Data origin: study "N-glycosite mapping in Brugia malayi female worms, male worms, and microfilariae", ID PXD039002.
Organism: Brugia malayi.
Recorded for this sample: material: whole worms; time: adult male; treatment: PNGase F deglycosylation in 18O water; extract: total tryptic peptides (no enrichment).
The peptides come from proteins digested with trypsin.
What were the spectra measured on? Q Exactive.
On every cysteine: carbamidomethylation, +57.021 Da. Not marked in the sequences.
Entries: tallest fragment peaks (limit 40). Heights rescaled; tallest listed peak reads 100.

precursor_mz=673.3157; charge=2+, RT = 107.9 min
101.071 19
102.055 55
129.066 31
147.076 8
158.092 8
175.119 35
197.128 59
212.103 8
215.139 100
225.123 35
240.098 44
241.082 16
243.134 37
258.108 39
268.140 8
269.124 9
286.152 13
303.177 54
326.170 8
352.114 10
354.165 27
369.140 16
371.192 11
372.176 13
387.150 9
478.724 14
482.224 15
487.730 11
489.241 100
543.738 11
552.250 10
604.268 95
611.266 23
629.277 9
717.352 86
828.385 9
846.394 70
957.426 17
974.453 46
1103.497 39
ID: ELEQELDGEQR [0.99]
Modifications: none
Elemental formula: C54H88N16O24
Cleavages seen: 8 of 10
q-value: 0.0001
From protein: BMA-MYO-3 (Bma-myo-3, A0A1P6BIP7)
Precursor neutral mass: 1344.617 Da
Interpreted peaks:
101.071 19 imm Q
102.055 55 a1
129.066 31 ?
147.076 8 ?
158.092 8 y1-NH3
175.119 35 y1
197.128 59 ?
212.103 8 ?
215.139 100 a2
225.123 35 b2-H2O
240.098 44 int(EQ-H2O)
241.082 16 ?
243.134 37 b2
258.108 39 int(EQ)
268.140 8 ?
269.124 9 ?
286.152 13 y2-NH3
303.177 54 y2
326.170 8 ?
352.114 10 ?
354.165 27 b3-H2O
369.140 16 int(EQE-H2O)
371.192 11 int(LEQ)
372.176 13 b3
387.150 9 int(EQE)
478.724 14 y8-H2O^2
482.224 15 b4-H2O
487.730 11 y8^2
489.241 100 y4
543.738 11 y9-NH3^2
552.250 10 y9^2
604.268 95 y5
611.266 23 b5-H2O
629.277 9 b5
717.352 86 y6
828.385 9 y7-H2O
846.394 70 y7
957.426 17 y8-NH3
974.453 46 y8
1103.497 39 y9